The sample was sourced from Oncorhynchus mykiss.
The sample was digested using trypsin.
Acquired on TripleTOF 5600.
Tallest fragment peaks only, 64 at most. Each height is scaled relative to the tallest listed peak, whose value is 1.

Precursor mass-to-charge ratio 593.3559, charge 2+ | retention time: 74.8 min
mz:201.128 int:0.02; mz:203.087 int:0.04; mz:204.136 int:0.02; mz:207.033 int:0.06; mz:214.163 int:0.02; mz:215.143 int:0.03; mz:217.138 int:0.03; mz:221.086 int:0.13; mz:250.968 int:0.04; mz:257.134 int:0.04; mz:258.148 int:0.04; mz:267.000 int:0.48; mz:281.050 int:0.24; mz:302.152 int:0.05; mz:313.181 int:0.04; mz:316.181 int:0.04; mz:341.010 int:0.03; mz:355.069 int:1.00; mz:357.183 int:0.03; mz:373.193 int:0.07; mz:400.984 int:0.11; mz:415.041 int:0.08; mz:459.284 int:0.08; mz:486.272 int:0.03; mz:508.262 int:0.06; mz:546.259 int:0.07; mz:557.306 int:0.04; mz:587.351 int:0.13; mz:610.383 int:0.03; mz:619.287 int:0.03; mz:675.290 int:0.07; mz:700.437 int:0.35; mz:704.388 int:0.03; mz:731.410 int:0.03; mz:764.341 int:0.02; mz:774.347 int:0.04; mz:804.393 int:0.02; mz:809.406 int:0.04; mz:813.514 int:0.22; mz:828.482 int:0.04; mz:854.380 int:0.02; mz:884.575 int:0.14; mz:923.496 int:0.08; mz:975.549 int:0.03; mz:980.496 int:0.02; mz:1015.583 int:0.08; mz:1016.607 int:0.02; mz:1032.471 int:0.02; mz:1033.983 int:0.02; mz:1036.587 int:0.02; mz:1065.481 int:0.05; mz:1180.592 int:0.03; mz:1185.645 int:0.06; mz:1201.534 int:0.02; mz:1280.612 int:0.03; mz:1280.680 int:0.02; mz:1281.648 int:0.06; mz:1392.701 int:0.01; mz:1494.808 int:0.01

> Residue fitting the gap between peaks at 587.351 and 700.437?
The difference is 113.086, which corresponds to leucine or isoleucine (L/I), residue mass 113.084.

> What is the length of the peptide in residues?
The peptide has 11 residues.

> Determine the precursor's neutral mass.
Neutral mass = 2 × (m/z − 1.00728) = 1184.697 Da.

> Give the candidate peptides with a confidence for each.
1. GIMALIQALQK | 99%

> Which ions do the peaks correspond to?
| m/z | ion |
|---|---|
| 258.148 | y2-NH3+ |
| 302.152 | b3+ |
| 373.193 | b4+ |
| 459.284 | y4+ |
| 486.272 | b5+ |
| 587.351 | y5+ |
| 700.437 | y6+ |
| 813.514 | y7+ |
| 1015.583 | y9+ |

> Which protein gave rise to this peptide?
Leiomodin-3 (LOC110527777, A0A8C7NLB5), residues 532 to 542; the same sequence is also encoded elsewhere (other genes: 1).

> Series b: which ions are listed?
b3, b4 and b5.

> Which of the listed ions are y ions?
y4, y5, y6, y7 and y9.